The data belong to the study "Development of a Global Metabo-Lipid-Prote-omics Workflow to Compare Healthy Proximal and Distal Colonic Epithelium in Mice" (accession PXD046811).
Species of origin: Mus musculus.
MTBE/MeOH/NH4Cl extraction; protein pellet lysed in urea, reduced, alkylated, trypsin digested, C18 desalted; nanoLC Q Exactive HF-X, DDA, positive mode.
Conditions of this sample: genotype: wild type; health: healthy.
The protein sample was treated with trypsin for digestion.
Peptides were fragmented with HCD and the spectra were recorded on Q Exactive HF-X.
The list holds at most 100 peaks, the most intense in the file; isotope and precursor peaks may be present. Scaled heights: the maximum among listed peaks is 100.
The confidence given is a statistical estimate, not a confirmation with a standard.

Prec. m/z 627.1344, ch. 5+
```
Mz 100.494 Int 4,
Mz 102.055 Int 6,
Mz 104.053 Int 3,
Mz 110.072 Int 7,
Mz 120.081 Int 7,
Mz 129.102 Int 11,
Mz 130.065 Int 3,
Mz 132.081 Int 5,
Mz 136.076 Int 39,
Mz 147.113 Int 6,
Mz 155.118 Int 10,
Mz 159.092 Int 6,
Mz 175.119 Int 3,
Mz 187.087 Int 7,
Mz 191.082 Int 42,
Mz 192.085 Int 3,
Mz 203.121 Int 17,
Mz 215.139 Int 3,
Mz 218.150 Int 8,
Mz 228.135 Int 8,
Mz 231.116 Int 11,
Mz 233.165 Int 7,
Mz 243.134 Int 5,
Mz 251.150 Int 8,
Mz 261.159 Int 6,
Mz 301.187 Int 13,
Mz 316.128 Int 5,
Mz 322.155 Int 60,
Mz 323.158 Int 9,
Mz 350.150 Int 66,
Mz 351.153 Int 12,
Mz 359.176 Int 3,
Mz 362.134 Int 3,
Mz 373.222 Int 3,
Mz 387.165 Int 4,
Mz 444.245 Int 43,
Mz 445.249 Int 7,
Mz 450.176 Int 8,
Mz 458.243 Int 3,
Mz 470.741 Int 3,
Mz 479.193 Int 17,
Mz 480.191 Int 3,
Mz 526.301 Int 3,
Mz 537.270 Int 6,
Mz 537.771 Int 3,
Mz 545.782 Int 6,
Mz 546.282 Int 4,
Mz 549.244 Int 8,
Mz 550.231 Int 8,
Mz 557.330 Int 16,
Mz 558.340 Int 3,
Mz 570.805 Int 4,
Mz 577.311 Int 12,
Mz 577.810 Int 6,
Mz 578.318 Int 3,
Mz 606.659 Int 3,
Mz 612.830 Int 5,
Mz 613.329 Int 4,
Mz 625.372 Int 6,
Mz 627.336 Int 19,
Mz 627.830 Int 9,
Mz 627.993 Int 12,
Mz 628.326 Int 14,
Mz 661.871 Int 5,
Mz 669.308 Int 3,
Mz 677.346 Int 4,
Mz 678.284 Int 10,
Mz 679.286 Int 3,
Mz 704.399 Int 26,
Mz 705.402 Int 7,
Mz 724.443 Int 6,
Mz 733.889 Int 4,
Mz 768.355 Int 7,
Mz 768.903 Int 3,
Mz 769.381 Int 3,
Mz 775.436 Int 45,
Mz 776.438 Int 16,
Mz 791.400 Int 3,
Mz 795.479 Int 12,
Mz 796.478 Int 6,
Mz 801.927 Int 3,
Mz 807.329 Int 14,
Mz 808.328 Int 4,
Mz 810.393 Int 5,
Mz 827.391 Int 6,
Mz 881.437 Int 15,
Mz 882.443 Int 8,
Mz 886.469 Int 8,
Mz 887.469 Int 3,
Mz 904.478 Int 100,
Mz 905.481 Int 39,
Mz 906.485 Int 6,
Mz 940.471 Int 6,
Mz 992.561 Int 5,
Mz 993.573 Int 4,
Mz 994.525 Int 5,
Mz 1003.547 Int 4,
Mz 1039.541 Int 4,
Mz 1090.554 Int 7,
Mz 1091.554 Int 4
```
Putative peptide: VMVQINTSGEDSKHGLLPSETIAVVEHIK
Estimated confidence: 90%
Could also be: none close
Monoisotopic mass: 3130.6332 Da
Share of listed intensity explained: 11%
Backbone bonds with an ion: 8 of 28
Protein: Pyridoxal phosphate homeostasis protein (Plpbp, Q9Z2Y8)
Protein's organism: Mus musculus
Residues whose order the peaks leave open: V1-M2, V3-Q4, I5-L17, P18-I22, E26-I28
Identified fragments: 203.12 -> a2 | 795.48 -> y7 | 231.12 -> b2 | 129.10 -> y1-H2O | 110.07 -> H immonium | 147.11 -> y1 | 625.37 -> y5 | 724.44 -> y6 | 102.06 -> E immonium | 796.48 -> y7 iso1 | 992.56 -> y9-NH3 | 661.87 -> y12²⁺ | 993.57 -> y9-NH3 iso1 | 769.38 -> b7-NH3 | 104.05 -> M immonium | 458.24 -> b4 | 526.30 -> y4
Another precursor seems to contribute: YWEAFLPEAK, 2+, precursor 627.31. Ions: 218.15 -> y2 | 350.15 -> b2 | 444.25 -> y4 | 479.19 -> b3 | 550.23 -> b4 | 557.33 -> y5 | 704.40 -> y6 | 775.44 -> y7 | 904.48 -> y8 | 1090.55 -> y9